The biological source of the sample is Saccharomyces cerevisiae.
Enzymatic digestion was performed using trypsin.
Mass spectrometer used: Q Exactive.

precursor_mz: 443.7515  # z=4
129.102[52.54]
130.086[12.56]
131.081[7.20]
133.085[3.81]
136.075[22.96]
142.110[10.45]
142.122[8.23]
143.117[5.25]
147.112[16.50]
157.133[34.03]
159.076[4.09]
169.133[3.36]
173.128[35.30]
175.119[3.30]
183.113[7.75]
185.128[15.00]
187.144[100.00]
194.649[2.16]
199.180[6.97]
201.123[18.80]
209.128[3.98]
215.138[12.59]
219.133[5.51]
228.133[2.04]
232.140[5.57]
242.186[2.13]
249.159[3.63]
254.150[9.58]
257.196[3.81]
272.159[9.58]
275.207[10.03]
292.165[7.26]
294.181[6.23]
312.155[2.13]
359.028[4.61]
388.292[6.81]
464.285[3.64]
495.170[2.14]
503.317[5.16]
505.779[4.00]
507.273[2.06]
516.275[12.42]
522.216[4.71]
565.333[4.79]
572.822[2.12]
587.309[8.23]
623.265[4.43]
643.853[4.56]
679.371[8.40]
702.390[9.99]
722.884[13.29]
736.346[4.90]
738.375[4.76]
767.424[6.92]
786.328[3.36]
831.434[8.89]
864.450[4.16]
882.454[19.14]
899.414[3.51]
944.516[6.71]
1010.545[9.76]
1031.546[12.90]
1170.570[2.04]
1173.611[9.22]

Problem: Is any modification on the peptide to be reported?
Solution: Nope.

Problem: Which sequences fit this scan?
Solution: TILSAIYKDTYDIKK
Est. probability: 99%
Alternatives: none close

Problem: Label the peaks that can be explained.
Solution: y1+ +K = 147.11, y2+ +K = 275.21, y3+ +I = 388.29, y3++ = 194.65, y4+ +D = 503.32, y6+ +TY = 767.42, y7+ +D = 882.45, y8+ +K = 1010.55, y8++ = 505.78, y9+ +Y = 1173.61, y9++ = 587.31, y10++ +I = 643.85, y11++ +A = 679.37, y12++ +S = 722.88, b2+ +TI = 215.14, y1-H2O+ = 129.10, y1-NH3+ = 130.09, y2-H2O+ = 257.20, y7-H2O+ = 864.45, a2+ = 187.14, SA-CO internal = 131.08, AI-CO internal = 157.13, SA internal = 159.08, LS-CO internal = 173.13, LS-H2O internal = 183.11, AI internal = 185.13, LS internal = 201.12, IK internal = 242.19, LSA-H2O internal = 254.15, LSA internal = 272.16, YK internal = 292.17, DTYD internal = 495.17, imm(Y) = 136.08

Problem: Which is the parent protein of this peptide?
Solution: General negative regulator of transcription subunit 1 (CDC39, P25655), residues 1907 to 1921.

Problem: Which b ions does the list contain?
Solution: b2.

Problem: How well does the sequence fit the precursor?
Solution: Calculation gives m/z 443.7515, hence an error of +0.1 ppm.

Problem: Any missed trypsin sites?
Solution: 2, after K8 and K14.